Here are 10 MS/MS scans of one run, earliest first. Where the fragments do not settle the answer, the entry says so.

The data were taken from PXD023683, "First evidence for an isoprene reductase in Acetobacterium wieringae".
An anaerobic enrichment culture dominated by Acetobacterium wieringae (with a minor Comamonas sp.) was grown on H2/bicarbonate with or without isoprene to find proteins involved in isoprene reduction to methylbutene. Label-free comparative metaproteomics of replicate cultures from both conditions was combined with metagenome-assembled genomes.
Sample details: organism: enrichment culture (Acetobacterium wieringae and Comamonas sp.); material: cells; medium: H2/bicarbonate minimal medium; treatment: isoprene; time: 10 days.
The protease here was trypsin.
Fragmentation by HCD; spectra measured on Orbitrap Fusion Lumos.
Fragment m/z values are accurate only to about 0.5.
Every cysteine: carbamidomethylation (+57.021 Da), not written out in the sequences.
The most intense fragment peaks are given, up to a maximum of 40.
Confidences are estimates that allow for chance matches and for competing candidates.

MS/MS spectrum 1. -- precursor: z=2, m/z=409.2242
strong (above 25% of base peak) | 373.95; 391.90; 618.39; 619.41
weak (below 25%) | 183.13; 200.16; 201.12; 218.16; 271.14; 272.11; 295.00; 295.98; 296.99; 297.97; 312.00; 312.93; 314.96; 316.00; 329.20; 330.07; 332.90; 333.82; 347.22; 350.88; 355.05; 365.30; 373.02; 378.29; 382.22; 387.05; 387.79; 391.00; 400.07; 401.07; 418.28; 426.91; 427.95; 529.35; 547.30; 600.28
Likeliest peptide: AKAEAEAK (confidence 90%)
Bonds covered: 6 of 7
Residues whose order the peaks leave open: A7-K8
Annotated peaks: y6 618.39; y6 isotope 619.41; y7++ 373.95; y2 218.16; y5 547.30; b2 200.16; y4 418.28; y3-H2O 329.20; b6 600.28; y3 347.22; b4-H2O 382.22; y5-H2O 529.35; b3 271.14; b2-NH3 183.13

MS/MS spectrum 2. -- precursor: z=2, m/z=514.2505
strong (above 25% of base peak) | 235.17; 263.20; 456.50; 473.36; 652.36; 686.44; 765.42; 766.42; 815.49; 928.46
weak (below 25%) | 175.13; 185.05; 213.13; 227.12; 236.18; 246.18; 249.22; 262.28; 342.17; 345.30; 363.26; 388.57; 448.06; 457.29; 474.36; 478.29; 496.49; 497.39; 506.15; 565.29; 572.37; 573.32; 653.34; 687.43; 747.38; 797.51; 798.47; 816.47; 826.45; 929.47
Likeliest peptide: VYISSDTDK (confidence 99%)
Bonds covered: 7 of 8
Residues whose order the peaks leave open: D8-K9
Annotated peaks: y7 765.42; y6 652.36; a2 235.17; b2 263.20; y8 928.46; y6 isotope 653.34; y4 478.29; y5 565.29; y8 isotope 929.47; y3-H2O 345.30; y3 363.26; b2-NH3 246.18; y7-H2O 747.38; y2 262.28

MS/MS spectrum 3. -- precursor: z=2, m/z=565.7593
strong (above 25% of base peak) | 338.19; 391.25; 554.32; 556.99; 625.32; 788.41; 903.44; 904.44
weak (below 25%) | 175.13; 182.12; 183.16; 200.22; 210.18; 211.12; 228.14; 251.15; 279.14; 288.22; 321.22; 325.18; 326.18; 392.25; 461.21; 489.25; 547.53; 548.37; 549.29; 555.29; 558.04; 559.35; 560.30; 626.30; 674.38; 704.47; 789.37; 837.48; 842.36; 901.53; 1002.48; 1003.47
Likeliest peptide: QVDYAYTDR (confidence 99%)
Bonds covered: 7 of 8
Residues whose order the peaks leave open: T7-D8
Annotated peaks: parent-H2O++ 556.99; y7 903.44; y5 625.32; y4 554.32; y7 isotope 904.44; y6 788.41; y3 391.25; a2 200.22; y1 175.13; y5 isotope 626.30; b3-NH3 326.18; y6 isotope 789.37; y4 isotope 555.29; b3-H2O 325.18; b4-NH3 489.25; y8 1002.48; b2-H2O 210.18; a5 549.29; b5-H2O 559.35; y8 isotope 1003.47; b2 228.14; y3 isotope 392.25

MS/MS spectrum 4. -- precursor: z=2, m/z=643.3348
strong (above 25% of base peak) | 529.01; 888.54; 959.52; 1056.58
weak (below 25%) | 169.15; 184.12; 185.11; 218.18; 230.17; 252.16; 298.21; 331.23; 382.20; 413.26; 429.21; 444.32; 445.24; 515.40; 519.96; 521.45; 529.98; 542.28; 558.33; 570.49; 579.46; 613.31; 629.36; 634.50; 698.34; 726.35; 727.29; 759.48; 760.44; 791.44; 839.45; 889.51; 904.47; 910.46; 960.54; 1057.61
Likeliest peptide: GATPAEDEALIAK (confidence 99%)
Bonds covered: 9 of 12
Residues whose order the peaks leave open: G1-A2, D7-E8, A12-K13
Annotated peaks: y10++ 529.01; y10 1056.58; y9 959.52; y8 888.54; y10 isotope 1057.61; y9 isotope 960.54; y7 759.48; y11-H2O++ 570.49; y2 218.18; y11++ 579.46; y8 isotope 889.51; b3 230.17; parent-H2O++ 634.50; y3 331.23; y5 515.40; y7 isotope 760.44; y4 444.32; y10-H2O++ 519.96

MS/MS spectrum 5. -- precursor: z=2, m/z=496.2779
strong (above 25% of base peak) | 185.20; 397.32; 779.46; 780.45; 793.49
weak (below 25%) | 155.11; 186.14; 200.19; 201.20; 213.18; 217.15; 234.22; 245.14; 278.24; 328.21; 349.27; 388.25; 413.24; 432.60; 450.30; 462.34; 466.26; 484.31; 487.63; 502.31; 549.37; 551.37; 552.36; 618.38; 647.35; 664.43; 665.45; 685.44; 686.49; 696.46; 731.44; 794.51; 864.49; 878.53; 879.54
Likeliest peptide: LVDITTAMK (confidence 99%)
Bonds covered: 7 of 8
Residues whose order the peaks leave open: M8-K9
Annotated peaks: y7 779.46; a2 185.20; y7 isotope 780.45; y8 878.53; b7-H2O 696.46; y5 551.37; b2 213.18; y6 664.43; y8 isotope 879.54; b3 328.21; y4 450.30; y3 349.27; y2 278.24; y6 isotope 665.45; y5 isotope 552.36; y6-NH3 647.35

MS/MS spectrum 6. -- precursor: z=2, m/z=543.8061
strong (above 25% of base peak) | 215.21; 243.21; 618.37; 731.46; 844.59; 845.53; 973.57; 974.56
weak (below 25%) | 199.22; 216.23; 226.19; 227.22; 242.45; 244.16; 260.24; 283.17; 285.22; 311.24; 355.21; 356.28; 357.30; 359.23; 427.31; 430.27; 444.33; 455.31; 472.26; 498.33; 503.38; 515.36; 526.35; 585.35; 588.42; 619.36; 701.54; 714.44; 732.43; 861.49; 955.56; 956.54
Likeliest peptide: IELIDNEIK (confidence 95%)
Bonds covered: 6 of 8
Residues whose order the peaks leave open: N6-E7, I8-K9
Annotated peaks: y7 844.59; b2 243.21; a2 215.21; y7 isotope 845.53; y6 731.46; y8 973.57; y5 618.37; y8 isotope 974.56; b3 356.28; y6 isotope 732.43; y4 503.38; y5 isotope 619.36; y2 260.24; y8-H2O 955.56; b2-NH3 226.19; y6-NH3 714.44

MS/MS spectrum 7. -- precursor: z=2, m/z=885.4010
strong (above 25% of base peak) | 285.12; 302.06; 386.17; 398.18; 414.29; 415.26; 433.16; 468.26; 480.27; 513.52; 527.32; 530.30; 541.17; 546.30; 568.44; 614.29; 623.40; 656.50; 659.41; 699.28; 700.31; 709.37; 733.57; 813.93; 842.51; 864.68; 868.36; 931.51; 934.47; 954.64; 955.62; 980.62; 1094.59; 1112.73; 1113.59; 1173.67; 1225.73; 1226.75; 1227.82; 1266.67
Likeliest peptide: no peptide assigned

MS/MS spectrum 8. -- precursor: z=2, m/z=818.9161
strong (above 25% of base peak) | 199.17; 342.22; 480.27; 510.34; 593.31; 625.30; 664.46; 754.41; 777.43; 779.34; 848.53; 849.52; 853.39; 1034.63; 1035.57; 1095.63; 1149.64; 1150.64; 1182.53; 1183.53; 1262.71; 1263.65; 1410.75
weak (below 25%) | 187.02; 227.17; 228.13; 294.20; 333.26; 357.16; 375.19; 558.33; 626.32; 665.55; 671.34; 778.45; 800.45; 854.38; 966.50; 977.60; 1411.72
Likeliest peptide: STGELDGEALAIFTGR (confidence 99%)
Bonds covered: 10 of 15
Residues whose order the peaks leave open: S1-E4, T14-R16
Annotated peaks: y11 1149.64; y10 1034.63; y8 848.53; y11 isotope 1150.64; y6 664.46; y12 1262.71; y4 480.27; y10 isotope 1035.57; y12 isotope 1263.65; y5 593.31; y7 777.43; y8 isotope 849.52; b3-H2O 228.13; y9 977.60; b4 375.19; y6 isotope 665.55; y3 333.26; b4-H2O 357.16

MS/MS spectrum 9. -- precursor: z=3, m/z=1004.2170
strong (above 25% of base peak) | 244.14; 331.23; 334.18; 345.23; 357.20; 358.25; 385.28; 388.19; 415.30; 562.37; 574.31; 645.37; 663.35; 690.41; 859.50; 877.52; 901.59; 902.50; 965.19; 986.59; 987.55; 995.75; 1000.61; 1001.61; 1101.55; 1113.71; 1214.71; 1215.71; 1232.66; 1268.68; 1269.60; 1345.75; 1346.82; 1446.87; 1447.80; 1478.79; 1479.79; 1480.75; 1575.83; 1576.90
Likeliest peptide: unknown

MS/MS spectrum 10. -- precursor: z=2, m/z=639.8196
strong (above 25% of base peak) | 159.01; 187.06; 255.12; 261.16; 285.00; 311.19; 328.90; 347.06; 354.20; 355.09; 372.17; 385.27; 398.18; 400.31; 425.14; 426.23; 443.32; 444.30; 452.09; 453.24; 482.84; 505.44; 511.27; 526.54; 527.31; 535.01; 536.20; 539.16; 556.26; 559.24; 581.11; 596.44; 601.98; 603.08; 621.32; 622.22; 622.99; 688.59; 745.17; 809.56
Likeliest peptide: unidentified